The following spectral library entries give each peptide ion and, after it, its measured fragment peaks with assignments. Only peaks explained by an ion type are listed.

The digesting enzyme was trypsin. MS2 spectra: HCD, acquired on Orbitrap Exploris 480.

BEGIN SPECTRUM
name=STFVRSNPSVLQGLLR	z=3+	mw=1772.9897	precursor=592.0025
120.0816;36% Imm-F
161.0934;26% a2
175.1204;18% y1
189.0880;24% b2
242.1521;7% internal-LQ
271.1785;8% y2-NH3
288.2053;5% y2
299.1739;7% internal-LQG
396.7082;5% b7^2
401.2900;6% y3
436.2269;7% b8-H2O^2
445.2332;5% b8^2
458.3112;57% y4
479.7436;17% b9-H2O^2
488.7499;5% b9^2
529.2812;5% b10-H2O^2
569.3433;16% y5-NH3
586.3707;70% y5
670.4025;7% y12^2
678.3623;5% b6
682.4365;4% y6-NH3
699.4559;100% y6
719.9299;13% y13^2
775.3805;5% b7-NH3
781.4988;5% y7-NH3
784.9597;11% y14-NH3^2
792.4056;47% b7
793.4724;54% y14^2
798.5233;38% y7
885.5580;11% y8
948.4995;9% a9
958.4788;32% b9-H2O
976.4913;21% b9
982.6096;7% y9
1047.5635;20% a10
1075.5635;24% b10
END SPECTRUM
Est. probability: 0.99

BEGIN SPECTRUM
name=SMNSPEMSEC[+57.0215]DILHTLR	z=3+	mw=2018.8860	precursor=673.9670
157.0987;6% internal-SP-CO
167.0833;5% internal-SP-H2O
174.0885;18% internal-NS-CO
175.1200;14% y1
185.0938;8% internal-SP
191.0862;100% a2
199.1087;27% internal-PE-CO
202.0835;25% internal-NS
217.0839;4% internal-SE
219.0812;39% b2
227.1040;49% internal-PE
263.6610;7% y4^2
288.2059;9% y2
296.1262;7% internal-SPE-H2O
314.1367;12% internal-SPE
333.1247;18% b3
358.1458;12% internal-PEM
389.2532;31% y3
402.1472;4% b4-H2O
420.1584;7% b4
445.1800;6% internal-SPEM
492.1451;4% internal-SEC[+57.0215]D
514.2753;7% y8^2
526.3126;51% y4
574.2225;5% internal-PEMSE
578.7993;4% y9^2
622.3146;14% y10^2
639.3979;40% y5
678.8283;6% y11-H2O^2
687.8328;30% y11^2
743.3539;4% y12-H2O^2
743.8530;5% y12-H2O^2 M+1
752.3581;7% y12^2
752.4840;19% y6
791.8766;10% y13-H2O^2
800.8823;59% y13^2
844.4001;8% y14^2
867.5091;19% y7
892.9120;8% y15-NH3^2
901.4202;6% y15^2
1027.5409;40% y8
1156.5837;27% y9
1225.6154;6% y10-H2O
1243.6174;57% y10
1374.6547;38% y11
1503.7041;12% y12
1600.7571;7% y13
END SPECTRUM
Est. probability: 0.99

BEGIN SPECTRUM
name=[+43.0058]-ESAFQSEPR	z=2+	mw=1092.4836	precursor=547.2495
120.0815;54% Imm-F
131.0824;6% internal-SA-CO
145.0616;40% a1
159.0773;4% internal-SA
173.0567;67% b1
175.1200;11% y1
189.0879;2% internal-SE-CO
191.1191;7% internal-AF-CO
199.0724;10% internal-SE-H2O
217.0831;4% internal-SE
219.1138;3% internal-AF
242.0784;73% b2-H2O
255.1465;22% y2-NH3
260.0891;27% b2
272.1731;98% y2
276.1352;12% internal-FQ
288.1361;5% internal-SAF-H2O
299.6519;5% y5-H2O^2
303.1311;3% a3
306.1465;2% internal-SAF
313.1158;50% b3-H2O
331.1264;20% b3
373.1873;2% y6-H2O^2
373.6782;5% y6-NH3^2
382.1927;5% y6^2
383.2057;3% y3-H2O
401.2161;8% y3
470.2374;2% y4-H2O
478.1948;3% b4
488.2488;66% y4
598.2977;13% y5-H2O
599.2821;19% y5-NH3
616.3082;78% y5
745.3676;2% y6-H2O
746.3513;4% y6-NH3
763.3778;100% y6
834.4151;28% y7
903.4378;4% y8-H2O
904.4243;3% y8-NH3
921.4472;80% y8
END SPECTRUM
Est. probability: 0.90